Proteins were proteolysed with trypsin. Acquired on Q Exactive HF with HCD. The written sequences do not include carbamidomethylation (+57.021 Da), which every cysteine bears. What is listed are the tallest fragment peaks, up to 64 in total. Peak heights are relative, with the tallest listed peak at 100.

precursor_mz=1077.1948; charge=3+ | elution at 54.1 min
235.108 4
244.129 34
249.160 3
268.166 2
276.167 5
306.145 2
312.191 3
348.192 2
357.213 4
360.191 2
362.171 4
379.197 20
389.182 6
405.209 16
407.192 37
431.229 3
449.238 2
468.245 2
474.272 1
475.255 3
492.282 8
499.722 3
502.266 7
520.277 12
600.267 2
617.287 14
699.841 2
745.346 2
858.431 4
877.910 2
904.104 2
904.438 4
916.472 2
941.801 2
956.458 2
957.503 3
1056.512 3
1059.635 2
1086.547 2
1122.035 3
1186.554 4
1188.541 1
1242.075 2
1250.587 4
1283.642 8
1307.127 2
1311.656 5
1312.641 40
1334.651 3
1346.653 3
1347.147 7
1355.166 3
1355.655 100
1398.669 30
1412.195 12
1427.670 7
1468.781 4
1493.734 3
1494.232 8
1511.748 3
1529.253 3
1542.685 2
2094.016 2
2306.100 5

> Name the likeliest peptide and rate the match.
TAAYIPIQEMSINRVDDPEEVLQPN[Deamidated]ETR - 98%

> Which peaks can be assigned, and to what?
235.108 internal AY; 244.129 b3; 276.167 y2; 306.145 internal AAY; 348.192 internal AYI; 379.197 a4; 389.182 b4-H2O; 405.209 y3; 407.192 b4; 468.245 internal PIQE; 492.282 a5; 502.266 b5-H2O; 520.277 b5; 600.267 y5-NH3; 617.287 y5; 745.346 y6; 858.431 y7; 956.458 y16^2; 957.503 y8; 1056.512 y18^2; 1086.547 y9; 1122.035 y19^2; 1242.075 y21-NH3^2; 1250.587 y21^2; 1312.641 y11; 1346.653 b24-H2O^2; 1347.147 b24-NH3^2; 1355.655 b24^2; 1412.195 y24^2; 1427.670 y12; 1493.734 y25^2; 1494.232 y25^2 isotope; 1529.253 y26^2; 1542.685 y13; 2094.016 y18-H2O

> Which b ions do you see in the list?
b3, b4, b5 and b24.

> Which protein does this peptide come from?
Small ribosomal subunit protein bS1A (rps1A, P73530), residues 54 to 81.

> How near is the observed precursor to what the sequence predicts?
Calculated m/z: 1077.1942; error: +0.5 ppm.

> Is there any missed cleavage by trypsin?
1 found, after R14.